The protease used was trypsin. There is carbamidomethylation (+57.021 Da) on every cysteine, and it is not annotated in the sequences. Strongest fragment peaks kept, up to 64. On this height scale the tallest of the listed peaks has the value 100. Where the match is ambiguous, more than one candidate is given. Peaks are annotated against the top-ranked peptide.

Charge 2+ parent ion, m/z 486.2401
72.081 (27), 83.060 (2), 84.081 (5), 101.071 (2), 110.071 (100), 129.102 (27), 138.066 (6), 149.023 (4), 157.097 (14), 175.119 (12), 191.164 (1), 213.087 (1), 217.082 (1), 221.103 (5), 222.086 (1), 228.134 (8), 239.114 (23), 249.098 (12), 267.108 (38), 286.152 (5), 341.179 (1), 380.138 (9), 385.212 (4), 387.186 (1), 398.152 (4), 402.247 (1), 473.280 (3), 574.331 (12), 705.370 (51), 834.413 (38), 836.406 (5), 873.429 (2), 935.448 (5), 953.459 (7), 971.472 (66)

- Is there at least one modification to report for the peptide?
  Negative.

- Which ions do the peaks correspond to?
  y1 +R (175.119) | y3 +VQ (402.247) | y4 +A (473.280) | y5 +T (574.331) | y6 +M (705.370) | y7 +E (834.413) | b2 +HE (267.108) | b3 +M (398.152) | y2-NH3 (286.152) | b2-H2O (249.098) | b3-H2O (380.138) | a2 (239.114) | precursor (971.472) | int. VQ (228.134) | imm. V (72.081) | imm. Q (101.071) | imm. H (110.071)

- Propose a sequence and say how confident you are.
  #1 HEMTAVQR (prob. 0.99)

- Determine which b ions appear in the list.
  b2 and b3.

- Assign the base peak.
  What appears at m/z 110.071 is imm. H, namely the immonium ion of histidine.

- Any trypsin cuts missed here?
  Missed cleavages: none.

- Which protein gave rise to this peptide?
  Thioredoxin reductase (trxB, P56431, Helicobacter pylori), residues 76 to 83.